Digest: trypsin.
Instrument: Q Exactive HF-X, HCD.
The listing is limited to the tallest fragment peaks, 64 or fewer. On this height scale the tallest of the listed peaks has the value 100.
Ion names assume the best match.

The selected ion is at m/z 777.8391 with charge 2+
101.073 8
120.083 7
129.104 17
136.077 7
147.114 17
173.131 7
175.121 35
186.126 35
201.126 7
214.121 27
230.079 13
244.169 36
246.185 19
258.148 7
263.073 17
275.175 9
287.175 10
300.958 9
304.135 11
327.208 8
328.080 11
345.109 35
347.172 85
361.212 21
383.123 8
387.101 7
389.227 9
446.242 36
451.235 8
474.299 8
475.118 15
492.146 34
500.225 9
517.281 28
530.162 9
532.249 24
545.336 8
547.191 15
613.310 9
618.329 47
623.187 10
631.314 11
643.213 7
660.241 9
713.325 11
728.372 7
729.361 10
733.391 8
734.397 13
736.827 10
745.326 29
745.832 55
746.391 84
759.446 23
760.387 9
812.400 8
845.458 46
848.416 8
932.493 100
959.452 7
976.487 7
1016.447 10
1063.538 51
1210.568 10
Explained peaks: 101.073 -> immonium Q, 175.121 -> y(1)+, 230.079 -> b(2)+, 263.073 -> int. DM[+15.9949], 328.080 -> b(3)-NH3+, 345.109 -> b(3)+, 347.172 -> y(3)+, 446.242 -> y(4)+, 475.118 -> b(4)-NH3+, 492.146 -> b(4)+, 517.281 -> y(5)+, 618.329 -> y(6)+, 623.187 -> b(5)+, 728.372 -> y(7)-H2O+, 729.361 -> y(7)-NH3+, 746.391 -> y(7)+, 845.458 -> y(8)+, 932.493 -> y(9)+, 1063.538 -> y(10)+, 1210.568 -> y(11)+
Proposed peptide: DNDM[+15.9949]MSVQTAVGDR
Probability correct: 0.99
Modified residues: oxidation on M4
Chemical formula: C59H99N19O26S2
Calculated monoisotopic mass: 1553.6450 Da
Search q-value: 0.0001
Looks chimeric with: NVLDGQNAVQSTEQDSNGTVQK [z=3] - 147.114 -> y(1)+, 214.121 -> b(2)+, 275.175 -> y(2)+, 327.208 -> b(3)+, 733.391 -> y(7)+, 812.400 -> b(8)+, 848.416 -> y(8)+, 976.487 -> y(9)+